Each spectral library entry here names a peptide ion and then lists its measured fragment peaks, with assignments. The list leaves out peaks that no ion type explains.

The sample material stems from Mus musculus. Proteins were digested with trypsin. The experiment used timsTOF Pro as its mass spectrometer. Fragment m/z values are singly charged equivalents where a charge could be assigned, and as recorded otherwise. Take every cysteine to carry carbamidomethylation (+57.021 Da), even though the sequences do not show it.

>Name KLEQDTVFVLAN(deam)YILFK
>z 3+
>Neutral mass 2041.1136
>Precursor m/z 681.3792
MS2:
294.178|16 <y2>
407.265|11 <y3>
463.215|16 <internal-DTVF>
614.316|27 <b5>
715.365|34 <b6>
797.418|9 <b7-NH3>
798.433|38 <y6>
814.428|100 <b7>
869.478|53 <y7>
933.507|10 <a8>
944.476|18 <b8-NH3>
961.496|67 <b8>
982.561|34 <y8>
1043.544|9 <b9-NH3>
1060.561|38 <b9>
1228.693|12 <y10>
Confidence: 0.95